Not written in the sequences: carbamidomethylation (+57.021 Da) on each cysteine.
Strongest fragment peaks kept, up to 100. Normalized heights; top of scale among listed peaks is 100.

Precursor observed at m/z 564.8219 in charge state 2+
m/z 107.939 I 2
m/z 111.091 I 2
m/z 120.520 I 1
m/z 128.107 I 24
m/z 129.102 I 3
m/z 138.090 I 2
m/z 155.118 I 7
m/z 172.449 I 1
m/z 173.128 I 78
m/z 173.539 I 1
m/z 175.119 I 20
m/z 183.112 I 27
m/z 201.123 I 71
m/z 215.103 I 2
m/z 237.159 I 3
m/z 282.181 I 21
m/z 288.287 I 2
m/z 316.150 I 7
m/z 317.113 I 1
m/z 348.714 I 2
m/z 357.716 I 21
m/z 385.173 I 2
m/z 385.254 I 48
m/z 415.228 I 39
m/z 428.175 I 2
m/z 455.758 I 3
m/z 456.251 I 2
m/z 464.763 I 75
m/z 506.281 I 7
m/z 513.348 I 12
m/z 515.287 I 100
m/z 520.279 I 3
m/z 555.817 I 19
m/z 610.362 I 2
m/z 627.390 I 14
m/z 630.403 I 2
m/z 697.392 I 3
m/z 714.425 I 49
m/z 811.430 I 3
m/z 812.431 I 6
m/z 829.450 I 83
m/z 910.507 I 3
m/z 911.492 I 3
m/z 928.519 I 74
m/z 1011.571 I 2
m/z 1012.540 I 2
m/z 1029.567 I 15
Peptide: VTVDSNKPIR
Match confidence: 99%
Competing matches: n/a
Chemical formula: C48H85N15O16; Calculated monoisotopic mass: 1127.6299 Da; Error: -0.6 ppm; Intensity explained: 93%; Bonds covered: 8 of 9; Taxon: Homo sapiens; Order taken from the database: P8-I9
Fragment ions: 175.119 y1; 385.254 y3; 513.348 y4; 627.390 y5; 714.425 y6; 357.716 y6²⁺; 829.450 y7; 415.228 y7²⁺; 928.519 y8; 464.763 y8²⁺; 1029.567 y9; 515.287 y9²⁺; 201.123 b2; 610.362 y5-NH3; 697.392 y6-NH3; 348.714 y6-H2O²⁺; 812.431 y7-NH3; 910.507 y8-H2O; 911.492 y8-NH3; 455.758 y8-H2O²⁺; 456.251 y8-NH3²⁺; 1012.540 y9-NH3; 506.281 y9-H2O²⁺; 183.112 b2-H2O; 282.181 b3-H2O; 173.128 a2; 555.817 p-H2O²⁺; 215.103 internal VD; 316.150 internal TVD

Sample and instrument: Source organism: Homo sapiens. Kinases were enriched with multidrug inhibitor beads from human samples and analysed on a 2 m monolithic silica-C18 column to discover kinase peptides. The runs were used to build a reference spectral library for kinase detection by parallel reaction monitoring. Experimental condition: extract: multidrug inhibitor bead kinase enrichment; method: 2 m monolithic silica-C18 column, Q Exactive. Note that fragmentation was by HCD.